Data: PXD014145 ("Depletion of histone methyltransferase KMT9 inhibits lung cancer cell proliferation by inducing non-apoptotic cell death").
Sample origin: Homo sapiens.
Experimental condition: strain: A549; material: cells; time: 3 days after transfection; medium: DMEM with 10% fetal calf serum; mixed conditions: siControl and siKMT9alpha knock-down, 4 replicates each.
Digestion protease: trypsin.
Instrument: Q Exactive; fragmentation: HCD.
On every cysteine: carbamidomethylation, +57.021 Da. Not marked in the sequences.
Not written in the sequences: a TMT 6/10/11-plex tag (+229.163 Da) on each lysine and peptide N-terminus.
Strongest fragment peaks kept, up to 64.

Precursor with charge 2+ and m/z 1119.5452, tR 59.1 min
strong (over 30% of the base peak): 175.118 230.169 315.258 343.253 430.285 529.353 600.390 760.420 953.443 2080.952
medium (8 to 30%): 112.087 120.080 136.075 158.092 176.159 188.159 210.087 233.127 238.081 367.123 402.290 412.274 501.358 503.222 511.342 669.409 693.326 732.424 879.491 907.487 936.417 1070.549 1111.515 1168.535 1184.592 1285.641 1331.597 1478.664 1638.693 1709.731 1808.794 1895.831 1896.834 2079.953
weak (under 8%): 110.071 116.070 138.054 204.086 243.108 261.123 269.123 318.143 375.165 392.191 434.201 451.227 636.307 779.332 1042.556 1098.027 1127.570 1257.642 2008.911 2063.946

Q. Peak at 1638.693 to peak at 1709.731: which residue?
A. Observed difference: 71.038. Matching residue: alanine (A). Residue mass: 71.037.

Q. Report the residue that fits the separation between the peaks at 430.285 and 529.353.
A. Here the gap is 99.068, a match for valine (V) with its residue mass of 99.068.

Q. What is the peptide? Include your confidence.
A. LSVACFYGGTPYGGQFER [99%]

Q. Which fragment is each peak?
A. 112.087 is immonium R-NH3, 120.080 is immonium F, 136.075 is immonium Y, 158.092 is y1-NH3+, 175.118 is y1+, 230.169 is intact tag, 233.127 is int(PY-CO), 243.108 is int(GGQ), 261.123 is int(PY), 315.258 is a1+, 318.143 is int(PYG), 343.253 is b1+, 375.165 is int(PYGG), 402.290 is a2+, 412.274 is b2-H2O+, 430.285 is b2+, 434.201 is y3-NH3+, 451.227 is y3+, 501.358 is a3+, 503.222 is int(PYGGQ), 511.342 is b3-H2O+, 529.353 is b3+, 600.390 is b4+, 636.307 is y5+, 693.326 is y6+, 732.424 is a5+, 760.420 is b5+, 879.491 is a6+, 907.487 is b6+, 936.417 is y8-NH3+, 953.443 is y8+, 1042.556 is a7+, 1070.549 is b7+, 1111.515 is y10+, 1127.570 is b8+, 1168.535 is y11+, 1184.592 is b9+, 1257.642 is a10+, 1285.641 is b10+, 1331.597 is y12+, 1478.664 is y13+, 1638.693 is y14+, 1709.731 is y15+, 1808.794 is y16+, 1895.831 is y17+, 1896.834 is y17+ iso1

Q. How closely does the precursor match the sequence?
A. Since the calculated m/z is 1119.5462, the error works out to -0.9 ppm.

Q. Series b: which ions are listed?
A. b1, b2, b3, b4, b5, b6, b7, b8, b9 and b10.

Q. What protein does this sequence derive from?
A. Nucleolar RNA helicase 2 (DDX21, Q9NR30), residues 287 to 304.

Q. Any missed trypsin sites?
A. Count: 0.